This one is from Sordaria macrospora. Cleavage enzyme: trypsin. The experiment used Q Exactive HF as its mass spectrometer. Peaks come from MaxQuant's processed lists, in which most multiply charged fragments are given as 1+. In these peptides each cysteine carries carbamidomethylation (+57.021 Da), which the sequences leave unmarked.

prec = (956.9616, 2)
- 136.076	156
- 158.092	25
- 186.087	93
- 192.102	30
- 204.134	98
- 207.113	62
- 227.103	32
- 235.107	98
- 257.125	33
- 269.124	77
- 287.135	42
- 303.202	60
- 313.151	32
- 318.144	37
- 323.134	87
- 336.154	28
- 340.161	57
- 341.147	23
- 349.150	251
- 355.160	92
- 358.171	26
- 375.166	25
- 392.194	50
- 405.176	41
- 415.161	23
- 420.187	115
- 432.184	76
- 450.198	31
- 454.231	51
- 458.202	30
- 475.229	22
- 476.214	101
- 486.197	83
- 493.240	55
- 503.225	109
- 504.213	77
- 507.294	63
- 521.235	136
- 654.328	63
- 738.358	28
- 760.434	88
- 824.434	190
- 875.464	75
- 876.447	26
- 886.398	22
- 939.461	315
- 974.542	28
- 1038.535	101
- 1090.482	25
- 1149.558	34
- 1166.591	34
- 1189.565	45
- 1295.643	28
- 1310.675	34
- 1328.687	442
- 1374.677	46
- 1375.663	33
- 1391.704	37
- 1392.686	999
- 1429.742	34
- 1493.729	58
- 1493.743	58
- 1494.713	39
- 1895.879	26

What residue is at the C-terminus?
K, lysine.

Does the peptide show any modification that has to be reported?
Yes. Modification entry: deamidation on N10 and oxidation on M13.

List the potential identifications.
1. YANATPEQVN(+0.98)GLM(+15.99)GFVGK | 99%

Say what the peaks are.
136.076 (immonium Y); 158.092 (internal AN-CO); 186.087 (internal AN); 204.134 (y_2); 207.113 (a_2); 227.103 (internal PE); 235.107 (b_2); 257.125 (internal ANA); 269.124 (internal NAT-H2O); 287.135 (internal NAT); 303.202 (y_3); 349.150 (b_3); 355.160 (internal PEQ); 358.171 (internal ANAT); 392.194 (a_4); 420.187 (b_4); 454.231 (internal PEQV); 493.240 (a_5); 503.225 (b_5-H2O); 504.213 (b_5-NH3); 507.294 (y_5); 521.235 (b_5); 654.328 (y_6); 738.358 (y_14-H2O^2); 760.434 (y_8-CH4SO); 824.434 (y_8); 875.464 (y_9-CH4SO); 939.461 (y_9); 1038.535 (y_10); 1149.558 (y_11-NH3); 1166.591 (y_11); 1295.643 (y_12); 1328.687 (y_13-CH4SO); 1374.677 (y_13-H2O); 1375.663 (y_13-NH3); 1392.686 (y_13); 1429.742 (y_14-CH4SO); 1493.729 (y_14)

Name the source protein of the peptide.
Short chain dehydrogenase (SMACR_01191, A0A8S8ZXZ9), residues 207 to 224.